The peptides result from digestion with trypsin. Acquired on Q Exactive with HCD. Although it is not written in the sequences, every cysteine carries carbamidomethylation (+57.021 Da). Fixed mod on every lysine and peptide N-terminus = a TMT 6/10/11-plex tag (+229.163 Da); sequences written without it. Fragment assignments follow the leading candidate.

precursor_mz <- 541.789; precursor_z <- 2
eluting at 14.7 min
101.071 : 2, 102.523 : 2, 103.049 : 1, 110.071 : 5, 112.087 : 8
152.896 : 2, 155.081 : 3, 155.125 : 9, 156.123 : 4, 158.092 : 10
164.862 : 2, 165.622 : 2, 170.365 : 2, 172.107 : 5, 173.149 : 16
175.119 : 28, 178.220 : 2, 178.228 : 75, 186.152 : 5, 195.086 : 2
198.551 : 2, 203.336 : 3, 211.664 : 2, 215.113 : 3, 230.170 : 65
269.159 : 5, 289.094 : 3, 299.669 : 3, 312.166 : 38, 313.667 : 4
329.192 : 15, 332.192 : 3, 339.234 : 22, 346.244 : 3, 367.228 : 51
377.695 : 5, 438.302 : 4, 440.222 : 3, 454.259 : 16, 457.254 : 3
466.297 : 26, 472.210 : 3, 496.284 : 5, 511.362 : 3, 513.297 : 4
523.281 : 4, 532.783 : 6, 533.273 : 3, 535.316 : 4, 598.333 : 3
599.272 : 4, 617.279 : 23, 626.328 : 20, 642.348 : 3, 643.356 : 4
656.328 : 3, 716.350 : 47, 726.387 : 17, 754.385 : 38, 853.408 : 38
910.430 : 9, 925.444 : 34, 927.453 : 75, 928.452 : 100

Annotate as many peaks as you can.
y1 +R (175.119), y3 +PG (329.192), y4 +Q (457.254), y5 +C (617.279), y6 +V (716.350), b1 +H (367.228), b2 +V (466.297), b3 +C (626.328), b4 +Q (754.385), b4^2 (377.695), y1-NH3 (158.092), y2-NH3 (215.113), y3-NH3 (312.166), y4-NH3 (440.222), a1 (339.234), a2 (438.302), a3 (598.333), a4 (726.387), prec-H2O^2 (532.783), prec-NH3^2 (533.273), imm Q (101.071), imm H (110.071), imm R-NH3 (112.087), whole tag (230.170)

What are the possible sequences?
HVCQPGR (confident, 98%)

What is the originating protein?
Retinoic acid induced 17 (Predicted) (Zmiz1, A6KMH0), residues 662 to 668 (other genes whose proteins hold it: 1).